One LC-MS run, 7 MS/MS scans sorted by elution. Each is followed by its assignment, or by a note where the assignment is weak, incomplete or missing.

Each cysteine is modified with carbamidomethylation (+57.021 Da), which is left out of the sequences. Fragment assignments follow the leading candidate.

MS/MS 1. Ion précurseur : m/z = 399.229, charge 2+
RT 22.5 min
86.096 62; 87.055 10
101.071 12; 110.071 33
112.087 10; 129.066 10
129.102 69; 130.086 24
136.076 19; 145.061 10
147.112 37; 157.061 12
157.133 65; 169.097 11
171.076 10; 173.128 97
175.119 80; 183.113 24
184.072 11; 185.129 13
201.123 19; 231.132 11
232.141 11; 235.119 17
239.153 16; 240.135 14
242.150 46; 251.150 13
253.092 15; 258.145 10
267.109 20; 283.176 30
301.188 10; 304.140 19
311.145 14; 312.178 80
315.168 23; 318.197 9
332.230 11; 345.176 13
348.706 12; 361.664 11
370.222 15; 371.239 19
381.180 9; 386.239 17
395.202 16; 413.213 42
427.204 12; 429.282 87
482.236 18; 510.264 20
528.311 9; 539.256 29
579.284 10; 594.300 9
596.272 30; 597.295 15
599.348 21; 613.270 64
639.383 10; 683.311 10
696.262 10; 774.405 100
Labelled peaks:
ion	m/z
y1-H2O	129.102
y1-NH3	130.086
y1	147.112
y2-NH3	201.123
a3	242.150
y8²⁺	348.706
y4	386.239
y6	528.311
y7	599.348
Best hit: TPAAAPAAK [90%]

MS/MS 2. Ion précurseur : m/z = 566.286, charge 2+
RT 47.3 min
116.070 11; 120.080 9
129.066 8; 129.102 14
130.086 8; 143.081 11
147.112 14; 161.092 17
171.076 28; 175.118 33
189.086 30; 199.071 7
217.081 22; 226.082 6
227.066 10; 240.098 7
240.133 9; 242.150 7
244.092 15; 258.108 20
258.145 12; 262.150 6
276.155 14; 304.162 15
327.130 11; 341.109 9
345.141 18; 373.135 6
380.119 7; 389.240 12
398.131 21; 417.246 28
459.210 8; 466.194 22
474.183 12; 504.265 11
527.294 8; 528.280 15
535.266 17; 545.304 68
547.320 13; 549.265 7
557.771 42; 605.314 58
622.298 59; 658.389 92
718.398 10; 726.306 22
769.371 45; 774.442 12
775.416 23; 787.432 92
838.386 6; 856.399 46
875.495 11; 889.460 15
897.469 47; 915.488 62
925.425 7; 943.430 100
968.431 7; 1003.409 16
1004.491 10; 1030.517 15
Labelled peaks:
ion	m/z
y1	175.118
a2	189.086
b2-H2O	199.071
b2	217.081
y3	417.246
b4	459.210
y4-H2O	527.294
y4-NH3	528.280
y4	545.304
parent-NH3²⁺	557.771
y7-H2O	897.469
y7	915.488
Best hit: ESIEQQEIR [75%]
Looks chimeric with: STSSFSCLSR, 2+, precursor 566.26. Ions: y2 262.150, y4 535.266, y5 622.298, y6 769.371, y7 856.399, y8 943.430

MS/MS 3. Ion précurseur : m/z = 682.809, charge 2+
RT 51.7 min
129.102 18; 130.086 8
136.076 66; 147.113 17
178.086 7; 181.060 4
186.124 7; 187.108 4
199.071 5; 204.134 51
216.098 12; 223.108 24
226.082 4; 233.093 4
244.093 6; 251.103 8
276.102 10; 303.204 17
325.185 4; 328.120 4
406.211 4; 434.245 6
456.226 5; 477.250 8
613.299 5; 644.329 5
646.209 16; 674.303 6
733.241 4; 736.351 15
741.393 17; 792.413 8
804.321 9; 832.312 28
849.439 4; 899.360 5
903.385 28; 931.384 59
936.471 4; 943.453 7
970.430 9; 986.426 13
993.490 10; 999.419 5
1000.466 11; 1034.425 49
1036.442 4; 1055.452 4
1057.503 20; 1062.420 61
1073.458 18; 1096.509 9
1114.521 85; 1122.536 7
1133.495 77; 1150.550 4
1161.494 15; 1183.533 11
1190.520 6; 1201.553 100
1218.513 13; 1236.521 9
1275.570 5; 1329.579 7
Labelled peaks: nothing assigned
Best hit: none found

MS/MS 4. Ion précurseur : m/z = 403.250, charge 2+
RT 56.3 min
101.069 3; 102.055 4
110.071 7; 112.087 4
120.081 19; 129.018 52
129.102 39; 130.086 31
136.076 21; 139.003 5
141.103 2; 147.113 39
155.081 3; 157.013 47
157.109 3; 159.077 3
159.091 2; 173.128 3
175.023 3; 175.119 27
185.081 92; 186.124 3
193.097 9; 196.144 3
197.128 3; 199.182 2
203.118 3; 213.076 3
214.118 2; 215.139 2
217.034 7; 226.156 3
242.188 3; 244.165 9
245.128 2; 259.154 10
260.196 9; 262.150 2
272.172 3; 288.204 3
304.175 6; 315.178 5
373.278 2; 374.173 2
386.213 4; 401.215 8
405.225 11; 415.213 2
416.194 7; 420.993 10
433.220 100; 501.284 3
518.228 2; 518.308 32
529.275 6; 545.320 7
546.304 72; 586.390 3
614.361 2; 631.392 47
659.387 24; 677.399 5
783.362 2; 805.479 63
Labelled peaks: nothing assigned
Best hit: unassigned

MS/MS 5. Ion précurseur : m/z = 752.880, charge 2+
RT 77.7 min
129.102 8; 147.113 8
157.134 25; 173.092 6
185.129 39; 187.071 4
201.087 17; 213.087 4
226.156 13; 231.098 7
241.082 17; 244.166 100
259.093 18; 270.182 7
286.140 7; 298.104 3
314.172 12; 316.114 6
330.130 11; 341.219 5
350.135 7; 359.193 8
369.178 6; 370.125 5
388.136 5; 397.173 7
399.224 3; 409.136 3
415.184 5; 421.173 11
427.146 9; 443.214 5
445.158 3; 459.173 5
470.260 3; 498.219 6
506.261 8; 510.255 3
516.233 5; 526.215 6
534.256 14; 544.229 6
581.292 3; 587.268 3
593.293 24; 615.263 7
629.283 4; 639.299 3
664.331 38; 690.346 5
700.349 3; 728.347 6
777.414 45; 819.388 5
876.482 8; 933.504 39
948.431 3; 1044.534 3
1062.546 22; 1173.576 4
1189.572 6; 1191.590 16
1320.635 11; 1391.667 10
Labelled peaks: nothing assigned
Best hit: unassigned

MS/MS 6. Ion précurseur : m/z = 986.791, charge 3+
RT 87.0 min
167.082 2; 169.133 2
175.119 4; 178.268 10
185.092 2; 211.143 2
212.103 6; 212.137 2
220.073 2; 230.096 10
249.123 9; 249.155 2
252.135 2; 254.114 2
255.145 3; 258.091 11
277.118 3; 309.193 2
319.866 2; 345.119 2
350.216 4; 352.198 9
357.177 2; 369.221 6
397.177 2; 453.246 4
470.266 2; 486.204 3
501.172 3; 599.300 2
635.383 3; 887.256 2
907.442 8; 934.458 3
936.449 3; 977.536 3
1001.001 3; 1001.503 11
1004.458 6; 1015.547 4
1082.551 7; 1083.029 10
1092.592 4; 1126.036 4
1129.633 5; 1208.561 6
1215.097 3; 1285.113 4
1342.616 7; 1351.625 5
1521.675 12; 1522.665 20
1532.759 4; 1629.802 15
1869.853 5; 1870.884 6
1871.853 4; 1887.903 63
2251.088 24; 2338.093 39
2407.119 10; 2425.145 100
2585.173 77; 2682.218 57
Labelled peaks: nothing assigned
Best hit: no peptide assigned

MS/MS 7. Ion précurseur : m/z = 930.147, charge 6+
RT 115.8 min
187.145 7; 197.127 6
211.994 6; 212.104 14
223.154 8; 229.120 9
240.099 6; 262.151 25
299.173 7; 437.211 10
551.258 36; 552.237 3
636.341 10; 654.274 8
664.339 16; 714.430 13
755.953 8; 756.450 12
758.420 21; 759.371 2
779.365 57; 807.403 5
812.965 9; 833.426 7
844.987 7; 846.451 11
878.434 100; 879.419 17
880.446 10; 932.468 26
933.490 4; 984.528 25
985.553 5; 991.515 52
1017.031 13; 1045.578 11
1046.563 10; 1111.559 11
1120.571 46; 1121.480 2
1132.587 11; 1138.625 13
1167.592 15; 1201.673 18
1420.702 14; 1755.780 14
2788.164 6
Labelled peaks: nothing assigned
Best hit: not identified

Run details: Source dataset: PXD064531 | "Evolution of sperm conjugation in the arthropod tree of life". The sample: organism: Cuerna striata; material: spermatostyles (pooled from several males); extract: SDS-PAGE gel slice, in-gel tryptic digest; fraction: gel slice 2. Enzymatic digestion was performed using trypsin. MS used: Orbitrap Fusion Lumos.